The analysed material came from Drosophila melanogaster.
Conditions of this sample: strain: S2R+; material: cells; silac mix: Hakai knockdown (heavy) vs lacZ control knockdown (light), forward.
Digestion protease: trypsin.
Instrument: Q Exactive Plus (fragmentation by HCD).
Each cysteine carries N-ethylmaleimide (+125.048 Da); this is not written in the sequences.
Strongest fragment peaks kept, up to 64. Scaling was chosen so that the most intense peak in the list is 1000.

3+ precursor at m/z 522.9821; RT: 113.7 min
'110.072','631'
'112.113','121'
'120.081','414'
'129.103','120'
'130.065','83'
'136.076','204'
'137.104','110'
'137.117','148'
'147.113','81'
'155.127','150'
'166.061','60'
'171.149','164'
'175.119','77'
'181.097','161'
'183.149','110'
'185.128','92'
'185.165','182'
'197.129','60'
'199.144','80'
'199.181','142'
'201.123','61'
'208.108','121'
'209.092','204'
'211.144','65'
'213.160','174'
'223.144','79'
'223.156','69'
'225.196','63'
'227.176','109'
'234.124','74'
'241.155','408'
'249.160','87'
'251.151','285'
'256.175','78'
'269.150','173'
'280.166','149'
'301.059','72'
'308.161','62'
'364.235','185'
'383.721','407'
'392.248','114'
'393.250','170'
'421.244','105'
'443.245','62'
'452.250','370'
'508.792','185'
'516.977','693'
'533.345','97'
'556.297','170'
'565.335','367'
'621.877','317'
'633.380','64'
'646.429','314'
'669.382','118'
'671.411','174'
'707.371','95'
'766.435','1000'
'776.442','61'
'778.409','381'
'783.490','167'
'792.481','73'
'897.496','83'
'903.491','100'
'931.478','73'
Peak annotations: 155.127 is y_1, 256.175 is y_2, 556.297 is y_5, 669.382 is y_6, 766.435 is y_7, 383.721 is y_7++, 903.491 is y_8, 452.250 is y_8++, 508.792 is y_9++, 565.335 is y_10++, 621.877 is y_11++, 671.411 is y_12++, 137.117 is y_1-H2O, 443.245 is y_8-H2O++, 208.108 is b_2-H2O, 209.092 is b_2-NH3, 308.161 is b_3-NH3, 421.244 is b_4-NH3, 533.345 is b_5-H2O, 646.429 is b_6-H2O, 783.490 is b_7-H2O, 392.248 is b_7-H2O++, 516.977 is parent-H2O+++, 183.149 is int(PL-CO), 185.165 is int(VL-CO), 197.129 is int(PV), 199.181 is int(LL-CO), 211.144 is int(PL), 213.160 is int(VL), 223.156 is int(LH-CO), 227.176 is int(LL), 251.151 is int(LH), 364.235 is int(LLH), 110.072 is H immonium
Shortlist:
1) QPVLLLHPLGGWTK[Label:13C(6)15N(2)] (0.99)
PTMs: a heavy SILAC label on K14; Chemical formula: C69[13C]6H119N17[15N]2O17; Explained intensity: 66%; Bonds covered: 10 of 13; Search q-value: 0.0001; Order taken from the database: Q1-P2, G10-W12